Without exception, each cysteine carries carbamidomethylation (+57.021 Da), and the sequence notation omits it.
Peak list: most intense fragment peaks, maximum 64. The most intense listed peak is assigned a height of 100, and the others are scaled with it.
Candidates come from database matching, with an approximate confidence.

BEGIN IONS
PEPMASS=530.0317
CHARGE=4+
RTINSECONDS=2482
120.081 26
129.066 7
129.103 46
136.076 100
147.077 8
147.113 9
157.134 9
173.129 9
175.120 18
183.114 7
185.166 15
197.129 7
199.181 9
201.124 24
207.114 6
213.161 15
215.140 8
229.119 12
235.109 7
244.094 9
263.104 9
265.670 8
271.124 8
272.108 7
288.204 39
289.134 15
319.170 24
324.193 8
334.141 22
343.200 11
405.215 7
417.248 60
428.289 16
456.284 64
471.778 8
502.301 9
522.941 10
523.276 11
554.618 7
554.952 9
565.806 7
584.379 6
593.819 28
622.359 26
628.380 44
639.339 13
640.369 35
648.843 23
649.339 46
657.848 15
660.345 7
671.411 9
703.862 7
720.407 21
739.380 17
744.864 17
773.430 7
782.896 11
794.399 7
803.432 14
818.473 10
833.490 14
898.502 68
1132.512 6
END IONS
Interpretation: KVDIPSYQCKPGDVIEIR
Confidence: 0.99
Modified residues: only the fixed ones | Chemical formula: C93H153N25O29S | Calculated monoisotopic mass: 2116.0987 Da | Matched intensity: 62% | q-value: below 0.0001
Assigned peaks: imm Y (136.076); y1 (175.120); internal VI-CO (185.166); internal DI-CO (201.124); internal VI (213.161); internal DI (229.119); y4(2+) (265.670); y2 (288.204); internal CK (289.134); b3 (343.200); y3 (417.248); a4 (428.289); b4 (456.284); y14(3+) (554.618); y14(3+) iso1 (554.952); y10(2+) (593.819); b6-H2O (622.359); b6 (640.369); y11-H2O(2+) (648.843); y11-NH3(2+) (649.339); y11(2+) (657.848); y12(2+) (739.380); b13(2+) (744.864); y13(2+) (782.896); b14(2+) (794.399); b7 (803.432); y8 (898.502)

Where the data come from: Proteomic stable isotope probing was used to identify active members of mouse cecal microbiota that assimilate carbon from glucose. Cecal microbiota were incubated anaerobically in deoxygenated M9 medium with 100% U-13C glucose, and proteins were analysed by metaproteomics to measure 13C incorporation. For digestion, trypsin was used. Run on Orbitrap Fusion Lumos, fragmented with HCD.